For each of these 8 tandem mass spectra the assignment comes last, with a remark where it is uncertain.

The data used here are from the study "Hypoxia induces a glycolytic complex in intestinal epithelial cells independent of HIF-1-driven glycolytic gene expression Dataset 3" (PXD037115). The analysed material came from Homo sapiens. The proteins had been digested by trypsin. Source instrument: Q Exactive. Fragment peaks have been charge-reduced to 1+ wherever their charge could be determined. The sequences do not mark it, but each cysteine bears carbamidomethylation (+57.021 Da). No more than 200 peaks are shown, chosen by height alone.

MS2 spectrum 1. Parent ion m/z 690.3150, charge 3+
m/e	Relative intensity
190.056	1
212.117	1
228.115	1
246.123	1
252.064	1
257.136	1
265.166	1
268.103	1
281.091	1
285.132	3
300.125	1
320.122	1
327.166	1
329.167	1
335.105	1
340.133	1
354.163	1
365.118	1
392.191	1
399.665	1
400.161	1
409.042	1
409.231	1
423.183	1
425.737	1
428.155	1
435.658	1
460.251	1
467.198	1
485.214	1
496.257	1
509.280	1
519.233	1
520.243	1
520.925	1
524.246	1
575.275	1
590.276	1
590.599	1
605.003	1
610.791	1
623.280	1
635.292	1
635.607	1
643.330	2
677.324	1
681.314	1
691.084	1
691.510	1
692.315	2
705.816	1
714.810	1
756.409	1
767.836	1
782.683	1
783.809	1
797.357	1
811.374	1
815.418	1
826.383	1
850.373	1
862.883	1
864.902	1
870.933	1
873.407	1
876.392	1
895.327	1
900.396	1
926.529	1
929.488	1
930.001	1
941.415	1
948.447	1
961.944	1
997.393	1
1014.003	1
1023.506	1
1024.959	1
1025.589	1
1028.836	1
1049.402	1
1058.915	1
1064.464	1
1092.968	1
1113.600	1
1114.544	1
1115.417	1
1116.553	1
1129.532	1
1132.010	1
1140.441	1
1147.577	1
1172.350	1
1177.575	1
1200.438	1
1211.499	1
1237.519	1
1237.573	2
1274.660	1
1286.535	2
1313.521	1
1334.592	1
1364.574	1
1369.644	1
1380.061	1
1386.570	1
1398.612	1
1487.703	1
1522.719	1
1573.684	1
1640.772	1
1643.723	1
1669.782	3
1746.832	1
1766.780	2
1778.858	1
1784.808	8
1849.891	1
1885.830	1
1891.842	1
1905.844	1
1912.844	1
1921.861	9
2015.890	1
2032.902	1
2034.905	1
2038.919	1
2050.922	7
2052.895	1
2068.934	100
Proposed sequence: FHDFLGDSWGILFSHPR with a calcium ion in place of two protons (+37.947 Da) (unlocalised)
Certainty: tentative, 40%
Interpreted peaks:
257.136 a2
285.132 b2
400.161 b3
409.231 y3
435.658 b7^2
496.257 y4
643.330 y5
756.409 y6
826.383 y14-H2O^2
926.529 y8
1200.438 b10
1313.521 b11
1334.592 y11-H2O
1522.719 y13
1573.684 b13
1669.782 y14
1766.780 y15-H2O
1784.808 y15
1921.861 y16
2068.934 precursor

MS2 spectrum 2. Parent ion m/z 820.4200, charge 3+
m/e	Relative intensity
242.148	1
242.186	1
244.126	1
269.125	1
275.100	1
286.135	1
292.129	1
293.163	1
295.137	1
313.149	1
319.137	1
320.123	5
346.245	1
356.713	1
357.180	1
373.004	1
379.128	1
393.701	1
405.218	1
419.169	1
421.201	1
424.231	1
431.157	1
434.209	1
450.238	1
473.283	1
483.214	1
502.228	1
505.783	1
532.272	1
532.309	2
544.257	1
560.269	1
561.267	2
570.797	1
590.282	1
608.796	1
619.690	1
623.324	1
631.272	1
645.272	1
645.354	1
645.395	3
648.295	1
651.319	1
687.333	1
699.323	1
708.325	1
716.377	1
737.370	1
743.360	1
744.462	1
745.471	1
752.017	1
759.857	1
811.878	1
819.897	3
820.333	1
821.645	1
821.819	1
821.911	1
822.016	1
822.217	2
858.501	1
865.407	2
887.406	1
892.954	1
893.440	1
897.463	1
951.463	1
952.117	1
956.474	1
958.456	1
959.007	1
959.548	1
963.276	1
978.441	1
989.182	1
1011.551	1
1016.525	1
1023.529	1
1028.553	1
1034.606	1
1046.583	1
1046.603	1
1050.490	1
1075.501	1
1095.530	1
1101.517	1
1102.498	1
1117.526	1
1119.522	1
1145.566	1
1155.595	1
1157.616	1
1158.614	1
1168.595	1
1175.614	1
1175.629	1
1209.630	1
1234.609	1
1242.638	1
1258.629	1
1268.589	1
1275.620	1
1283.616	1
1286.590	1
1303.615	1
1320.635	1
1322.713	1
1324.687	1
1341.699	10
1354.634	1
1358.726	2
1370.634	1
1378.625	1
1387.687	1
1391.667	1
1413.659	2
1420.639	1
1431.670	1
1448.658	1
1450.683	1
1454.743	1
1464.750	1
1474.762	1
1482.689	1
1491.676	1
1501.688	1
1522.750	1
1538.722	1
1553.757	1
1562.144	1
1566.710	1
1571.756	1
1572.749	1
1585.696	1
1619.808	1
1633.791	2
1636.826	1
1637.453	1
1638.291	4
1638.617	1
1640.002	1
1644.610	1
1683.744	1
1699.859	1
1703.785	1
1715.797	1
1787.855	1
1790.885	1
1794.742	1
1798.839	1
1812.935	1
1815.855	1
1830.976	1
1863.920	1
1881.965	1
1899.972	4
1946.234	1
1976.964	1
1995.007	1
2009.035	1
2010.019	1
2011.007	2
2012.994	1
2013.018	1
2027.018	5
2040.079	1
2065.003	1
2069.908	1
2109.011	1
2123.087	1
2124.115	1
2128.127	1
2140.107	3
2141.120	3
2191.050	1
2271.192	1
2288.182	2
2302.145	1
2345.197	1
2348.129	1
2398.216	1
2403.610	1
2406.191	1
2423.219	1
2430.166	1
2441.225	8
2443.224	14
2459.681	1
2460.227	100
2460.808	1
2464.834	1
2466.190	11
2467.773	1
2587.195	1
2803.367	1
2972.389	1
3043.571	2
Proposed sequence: NGFIQSLKDDPSQ(-nh3)STNVLGEAKK
Certainty: fair, 65%
Interpreted peaks:
319.137 b3
346.245 y3
532.309 y5
570.797 y11-NH3^2
645.395 y6
743.360 b7-NH3
744.462 y7
858.501 y8
959.548 y9
1046.583 y10
1101.517 b10-NH3
1157.616 y11
1158.614 y11 M+1
1324.687 y13-NH3
1341.699 y13
1413.659 b13
1482.689 b14-H2O
1553.757 y15-H2O
1571.756 y15
1572.749 y15 M+1
1699.859 y16
1715.797 b16
1812.935 y17
1881.965 y18-H2O
1899.972 y18
2011.007 y19-NH3
2123.087 y20-H2O
2288.182 y21
2345.197 y22

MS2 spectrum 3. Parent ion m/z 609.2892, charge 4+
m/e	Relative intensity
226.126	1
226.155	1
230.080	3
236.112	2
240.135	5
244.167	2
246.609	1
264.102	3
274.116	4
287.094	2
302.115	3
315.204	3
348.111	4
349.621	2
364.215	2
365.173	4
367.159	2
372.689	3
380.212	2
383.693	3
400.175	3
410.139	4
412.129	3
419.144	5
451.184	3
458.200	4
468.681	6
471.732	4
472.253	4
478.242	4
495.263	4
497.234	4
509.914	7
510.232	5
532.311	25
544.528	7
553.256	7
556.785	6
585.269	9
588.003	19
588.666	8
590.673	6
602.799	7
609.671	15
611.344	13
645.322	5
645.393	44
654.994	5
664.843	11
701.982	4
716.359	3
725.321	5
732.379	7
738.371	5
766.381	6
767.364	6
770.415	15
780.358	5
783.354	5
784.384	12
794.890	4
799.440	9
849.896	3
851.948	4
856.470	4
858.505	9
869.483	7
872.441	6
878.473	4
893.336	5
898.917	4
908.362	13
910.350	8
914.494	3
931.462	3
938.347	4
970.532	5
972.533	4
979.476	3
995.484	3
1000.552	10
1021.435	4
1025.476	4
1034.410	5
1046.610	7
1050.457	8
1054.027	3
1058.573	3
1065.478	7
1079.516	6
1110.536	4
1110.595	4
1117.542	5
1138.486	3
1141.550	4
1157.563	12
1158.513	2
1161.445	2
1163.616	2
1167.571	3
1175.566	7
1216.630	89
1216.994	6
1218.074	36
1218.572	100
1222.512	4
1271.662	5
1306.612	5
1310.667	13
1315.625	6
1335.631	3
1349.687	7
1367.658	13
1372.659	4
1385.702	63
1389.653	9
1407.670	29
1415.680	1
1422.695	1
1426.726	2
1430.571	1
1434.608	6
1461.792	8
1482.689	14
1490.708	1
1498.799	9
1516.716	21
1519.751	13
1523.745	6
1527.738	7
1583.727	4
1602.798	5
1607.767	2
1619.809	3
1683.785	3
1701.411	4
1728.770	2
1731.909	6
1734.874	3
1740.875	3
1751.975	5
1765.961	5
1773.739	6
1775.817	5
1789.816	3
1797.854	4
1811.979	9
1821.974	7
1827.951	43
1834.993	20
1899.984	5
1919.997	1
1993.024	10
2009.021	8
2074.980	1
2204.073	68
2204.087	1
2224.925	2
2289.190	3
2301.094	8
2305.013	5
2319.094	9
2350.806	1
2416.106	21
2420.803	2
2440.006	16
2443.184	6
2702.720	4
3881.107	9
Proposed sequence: DDPSQSANVLGEAQKLNDSQAPK plus a sodium ion in place of a proton (+21.982 Da), site not determined
Certainty: tentative, 40%
Interpreted peaks:
226.155 y2-H2O
244.167 y2
315.204 y3
645.322 y6
664.843 y12^2
799.440 y15^2
872.441 y8
1000.552 y9
1110.595 y10-H2O
1310.667 y12-H2O
1385.702 y13
1434.608 b14
1498.799 y14
1789.816 b17
2301.094 y22-H2O
2319.094 y22

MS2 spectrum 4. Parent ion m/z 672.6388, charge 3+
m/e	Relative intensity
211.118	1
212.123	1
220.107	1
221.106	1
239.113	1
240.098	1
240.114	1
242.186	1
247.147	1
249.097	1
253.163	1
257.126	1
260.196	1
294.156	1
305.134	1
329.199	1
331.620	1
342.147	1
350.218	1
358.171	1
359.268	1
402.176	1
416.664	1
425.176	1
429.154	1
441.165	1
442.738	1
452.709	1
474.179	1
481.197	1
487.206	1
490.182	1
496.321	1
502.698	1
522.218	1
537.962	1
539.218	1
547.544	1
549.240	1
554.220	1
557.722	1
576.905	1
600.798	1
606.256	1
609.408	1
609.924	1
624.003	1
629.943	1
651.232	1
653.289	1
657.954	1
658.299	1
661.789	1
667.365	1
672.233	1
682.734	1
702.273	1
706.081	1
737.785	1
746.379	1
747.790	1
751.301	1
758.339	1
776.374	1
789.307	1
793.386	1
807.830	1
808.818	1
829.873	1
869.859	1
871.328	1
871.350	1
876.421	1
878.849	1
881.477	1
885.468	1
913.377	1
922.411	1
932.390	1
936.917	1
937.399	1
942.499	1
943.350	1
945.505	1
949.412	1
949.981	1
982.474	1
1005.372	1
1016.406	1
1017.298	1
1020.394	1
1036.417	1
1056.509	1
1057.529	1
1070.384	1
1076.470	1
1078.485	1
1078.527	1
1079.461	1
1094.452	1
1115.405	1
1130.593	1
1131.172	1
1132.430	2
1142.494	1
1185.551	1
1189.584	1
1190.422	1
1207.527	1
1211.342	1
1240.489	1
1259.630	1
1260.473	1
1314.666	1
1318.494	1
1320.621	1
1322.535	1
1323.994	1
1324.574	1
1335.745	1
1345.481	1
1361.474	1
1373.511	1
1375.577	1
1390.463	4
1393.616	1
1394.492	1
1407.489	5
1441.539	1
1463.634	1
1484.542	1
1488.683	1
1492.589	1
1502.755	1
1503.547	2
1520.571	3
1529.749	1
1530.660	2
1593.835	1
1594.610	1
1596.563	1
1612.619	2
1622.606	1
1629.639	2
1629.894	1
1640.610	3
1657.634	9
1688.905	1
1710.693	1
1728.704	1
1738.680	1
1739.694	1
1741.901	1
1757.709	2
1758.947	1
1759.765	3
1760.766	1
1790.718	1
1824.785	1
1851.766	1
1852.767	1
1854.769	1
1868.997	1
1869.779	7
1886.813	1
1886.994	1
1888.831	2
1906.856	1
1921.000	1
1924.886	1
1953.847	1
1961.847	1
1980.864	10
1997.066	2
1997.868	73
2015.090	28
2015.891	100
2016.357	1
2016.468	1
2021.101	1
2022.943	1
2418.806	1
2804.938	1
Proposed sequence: QQTQHAVEGDCDIHVLK, carrying a potassium ion in place of a proton (+37.956 Da) at an undetermined site
Certainty: good, 90%
Protein: Alpha-2-HS-glycoprotein (AHSG, P12763) | Position in protein: 104-120 | Species: Bos taurus
Interpreted peaks:
239.113 b2-H2O
240.098 b2-NH3
240.114 b2-H2O M+1
242.186 y2-H2O
257.126 b2
260.196 y2
358.171 b3
359.268 y3
442.738 y7^2
452.709 b8-H2O^2
496.321 y4
539.218 y9-NH3^2
557.722 b10-H2O^2
606.256 b5-NH3
609.408 y5
629.943 y16^3
661.789 y11^2
793.386 b7
829.873 y14^2
878.849 b15^2
1094.452 y9
1115.405 b10-NH3
1132.430 b10
1375.577 y12-H2O
1390.463 b12-NH3
1393.616 y12
1407.489 b12
1503.547 b13-NH3
1520.571 b13
1530.660 y13
1629.639 a14
1640.610 b14-NH3
1657.634 b14
1738.680 b15-H2O
1739.694 b15-H2O M+1
1759.765 y15
1760.766 y15 M+1
1851.766 b16-H2O
1852.767 b16-H2O M+1
1869.779 b16
2015.891 precursor

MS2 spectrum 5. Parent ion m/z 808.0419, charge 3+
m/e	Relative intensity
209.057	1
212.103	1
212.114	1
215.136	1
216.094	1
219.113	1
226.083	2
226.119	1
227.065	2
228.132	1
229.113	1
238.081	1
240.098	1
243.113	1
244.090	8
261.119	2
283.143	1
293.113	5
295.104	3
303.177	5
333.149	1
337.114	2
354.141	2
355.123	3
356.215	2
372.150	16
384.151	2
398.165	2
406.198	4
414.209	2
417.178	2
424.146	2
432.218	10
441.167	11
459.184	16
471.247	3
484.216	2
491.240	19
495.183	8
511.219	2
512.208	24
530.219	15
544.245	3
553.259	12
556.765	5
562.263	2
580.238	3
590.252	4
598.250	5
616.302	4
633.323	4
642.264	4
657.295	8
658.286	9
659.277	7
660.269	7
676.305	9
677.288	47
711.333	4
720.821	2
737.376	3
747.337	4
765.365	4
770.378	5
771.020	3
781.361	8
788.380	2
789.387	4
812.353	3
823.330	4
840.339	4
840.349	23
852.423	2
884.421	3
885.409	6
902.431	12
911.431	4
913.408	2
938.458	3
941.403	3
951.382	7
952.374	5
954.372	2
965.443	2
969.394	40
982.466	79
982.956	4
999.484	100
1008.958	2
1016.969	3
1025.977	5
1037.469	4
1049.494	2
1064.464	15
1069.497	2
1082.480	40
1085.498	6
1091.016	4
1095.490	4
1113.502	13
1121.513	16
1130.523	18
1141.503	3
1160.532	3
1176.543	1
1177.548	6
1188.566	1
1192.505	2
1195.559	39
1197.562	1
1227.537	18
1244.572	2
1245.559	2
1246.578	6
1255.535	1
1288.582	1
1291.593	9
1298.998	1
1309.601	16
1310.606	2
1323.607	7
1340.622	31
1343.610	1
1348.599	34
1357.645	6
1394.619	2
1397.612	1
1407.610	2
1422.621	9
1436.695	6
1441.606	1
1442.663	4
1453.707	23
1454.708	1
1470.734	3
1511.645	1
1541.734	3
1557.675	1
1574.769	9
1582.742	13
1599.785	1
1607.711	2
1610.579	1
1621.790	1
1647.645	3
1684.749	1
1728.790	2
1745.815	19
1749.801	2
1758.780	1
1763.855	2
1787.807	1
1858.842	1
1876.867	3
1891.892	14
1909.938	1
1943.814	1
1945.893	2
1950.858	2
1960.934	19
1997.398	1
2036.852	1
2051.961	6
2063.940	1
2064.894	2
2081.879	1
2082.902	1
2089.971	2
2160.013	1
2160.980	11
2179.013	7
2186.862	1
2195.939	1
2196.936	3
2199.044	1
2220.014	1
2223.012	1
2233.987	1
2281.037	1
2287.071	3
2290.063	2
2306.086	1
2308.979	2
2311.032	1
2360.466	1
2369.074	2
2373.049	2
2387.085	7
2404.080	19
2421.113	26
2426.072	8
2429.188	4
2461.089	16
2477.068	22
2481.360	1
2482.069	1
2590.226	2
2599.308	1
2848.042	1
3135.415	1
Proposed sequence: no confident match

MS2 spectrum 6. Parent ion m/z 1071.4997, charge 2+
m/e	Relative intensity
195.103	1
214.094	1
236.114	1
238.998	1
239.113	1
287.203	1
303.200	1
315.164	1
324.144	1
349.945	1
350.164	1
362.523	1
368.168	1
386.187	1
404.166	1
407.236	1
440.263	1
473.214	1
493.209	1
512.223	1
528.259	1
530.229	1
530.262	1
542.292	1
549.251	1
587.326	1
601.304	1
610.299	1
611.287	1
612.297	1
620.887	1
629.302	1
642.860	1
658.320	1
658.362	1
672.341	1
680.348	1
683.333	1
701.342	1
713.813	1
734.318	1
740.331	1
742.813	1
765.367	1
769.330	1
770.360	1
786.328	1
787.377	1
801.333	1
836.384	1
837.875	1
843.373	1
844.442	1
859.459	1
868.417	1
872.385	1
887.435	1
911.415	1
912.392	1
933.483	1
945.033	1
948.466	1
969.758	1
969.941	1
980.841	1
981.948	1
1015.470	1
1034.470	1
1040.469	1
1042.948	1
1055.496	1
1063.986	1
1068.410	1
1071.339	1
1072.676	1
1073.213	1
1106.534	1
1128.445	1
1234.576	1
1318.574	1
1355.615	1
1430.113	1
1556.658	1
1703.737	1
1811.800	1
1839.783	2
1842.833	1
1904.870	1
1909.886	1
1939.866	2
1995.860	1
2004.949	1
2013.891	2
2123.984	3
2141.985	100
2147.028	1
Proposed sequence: HTFSGVASVESSSGEAFHVGK + a sodium ion in place of a proton (+21.982 Da) (site open)
Certainty: tentative, 40%
Interpreted peaks:
239.113 b2
303.200 y3
368.168 b3-H2O
386.187 b3
440.263 y4
473.214 b4
512.223 b5-H2O
530.229 b5
587.326 y5
611.287 b6-H2O
629.302 b6
658.362 y6
742.813 b15^2
769.330 b16-H2O^2
787.377 b8
868.417 b9-H2O
969.941 b19^2
1015.470 b10
1040.469 y10
1355.615 y13
1811.800 a18
1839.783 b18
1995.860 b20
2004.949 y20
2141.985 precursor

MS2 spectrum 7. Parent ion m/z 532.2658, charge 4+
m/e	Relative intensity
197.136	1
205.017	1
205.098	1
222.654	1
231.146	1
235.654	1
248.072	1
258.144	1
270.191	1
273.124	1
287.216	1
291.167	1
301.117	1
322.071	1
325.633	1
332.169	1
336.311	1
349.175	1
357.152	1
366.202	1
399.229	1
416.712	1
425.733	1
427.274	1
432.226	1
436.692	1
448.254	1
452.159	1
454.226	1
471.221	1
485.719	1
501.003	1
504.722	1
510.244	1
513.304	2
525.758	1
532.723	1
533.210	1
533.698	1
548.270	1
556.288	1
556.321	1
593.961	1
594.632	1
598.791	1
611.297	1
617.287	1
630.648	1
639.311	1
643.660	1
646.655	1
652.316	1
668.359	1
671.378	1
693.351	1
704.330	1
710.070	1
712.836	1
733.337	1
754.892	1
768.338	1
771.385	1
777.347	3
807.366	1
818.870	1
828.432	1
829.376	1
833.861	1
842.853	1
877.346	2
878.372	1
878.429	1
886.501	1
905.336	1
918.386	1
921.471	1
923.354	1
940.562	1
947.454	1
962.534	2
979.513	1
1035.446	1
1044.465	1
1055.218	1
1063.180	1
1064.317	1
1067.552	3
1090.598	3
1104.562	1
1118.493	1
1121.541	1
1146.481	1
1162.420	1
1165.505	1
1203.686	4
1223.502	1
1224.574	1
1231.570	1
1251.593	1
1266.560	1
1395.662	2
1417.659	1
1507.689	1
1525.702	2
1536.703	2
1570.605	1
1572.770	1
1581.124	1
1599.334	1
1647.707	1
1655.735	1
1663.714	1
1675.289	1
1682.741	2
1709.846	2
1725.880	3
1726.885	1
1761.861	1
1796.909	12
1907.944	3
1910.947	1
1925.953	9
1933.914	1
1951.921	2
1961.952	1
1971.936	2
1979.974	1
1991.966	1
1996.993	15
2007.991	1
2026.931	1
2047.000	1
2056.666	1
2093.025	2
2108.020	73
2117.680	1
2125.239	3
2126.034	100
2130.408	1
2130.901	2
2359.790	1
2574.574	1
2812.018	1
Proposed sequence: unassigned

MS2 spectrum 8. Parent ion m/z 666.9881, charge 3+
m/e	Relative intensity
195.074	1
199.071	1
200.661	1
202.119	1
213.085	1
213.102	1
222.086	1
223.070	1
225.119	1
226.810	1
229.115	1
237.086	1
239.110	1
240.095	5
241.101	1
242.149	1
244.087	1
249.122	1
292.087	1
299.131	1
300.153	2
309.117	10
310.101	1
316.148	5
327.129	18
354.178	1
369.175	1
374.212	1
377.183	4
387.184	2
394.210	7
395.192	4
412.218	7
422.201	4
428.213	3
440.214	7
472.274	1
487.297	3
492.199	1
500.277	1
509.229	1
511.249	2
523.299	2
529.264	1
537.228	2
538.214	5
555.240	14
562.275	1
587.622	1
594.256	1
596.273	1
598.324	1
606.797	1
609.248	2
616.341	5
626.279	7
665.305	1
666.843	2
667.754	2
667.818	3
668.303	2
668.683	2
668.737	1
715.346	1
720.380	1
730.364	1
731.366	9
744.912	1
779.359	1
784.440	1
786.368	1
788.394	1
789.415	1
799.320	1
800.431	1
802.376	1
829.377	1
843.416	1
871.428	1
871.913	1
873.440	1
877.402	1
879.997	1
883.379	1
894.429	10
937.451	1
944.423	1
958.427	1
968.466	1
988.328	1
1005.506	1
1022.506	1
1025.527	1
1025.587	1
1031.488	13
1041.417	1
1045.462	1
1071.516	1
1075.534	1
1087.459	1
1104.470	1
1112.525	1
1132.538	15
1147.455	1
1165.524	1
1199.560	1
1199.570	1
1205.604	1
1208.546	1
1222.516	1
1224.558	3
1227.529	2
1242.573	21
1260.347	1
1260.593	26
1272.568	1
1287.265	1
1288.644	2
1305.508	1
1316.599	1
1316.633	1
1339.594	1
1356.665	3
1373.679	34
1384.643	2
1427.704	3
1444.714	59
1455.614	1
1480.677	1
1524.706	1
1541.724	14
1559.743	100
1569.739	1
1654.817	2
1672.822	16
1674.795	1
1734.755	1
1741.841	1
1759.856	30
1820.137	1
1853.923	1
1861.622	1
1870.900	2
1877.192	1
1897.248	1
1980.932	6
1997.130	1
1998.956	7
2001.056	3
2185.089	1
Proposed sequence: EQS(-h2o)LDALQTHYDELQAR
Certainty: tentative, 50%
Lower-ranked matches: E(-h2o)QSLDALQTHYDELQAR (tentative, 40%)
These differ only in where the modification sits.
Protein: Golgin subfamily A member 3 (GOLGA3, Q08378) | Position in protein: 737-753 | Species: Homo sapiens
Interpreted peaks, assuming the first:
240.095 b2-H2O
241.101 b2-H2O M+1
242.149 internal LQ
299.131 a3
300.153 internal LDA
309.117 b3-H2O
310.101 b3-NH3
327.129 b3
369.175 internal S(-h2o)LDA
374.212 y3
412.218 a4
422.201 b4-H2O
428.213 internal DALQ
440.214 b4
487.297 y4
537.228 b5-H2O
538.214 b5-NH3
555.240 b5
598.324 y5-H2O
609.248 b6-NH3
616.341 y5
626.279 b6
731.366 y6
871.428 y15^2
877.402 b15^2
894.429 y7
968.466 b9
1031.488 y8
1132.538 y9
1242.573 y10-H2O
1260.593 y10
1373.679 y11
1444.714 y12
1541.724 y13-H2O
1559.743 y13
1654.817 y14-H2O
1672.822 y14
1741.841 y15
1998.956 precursor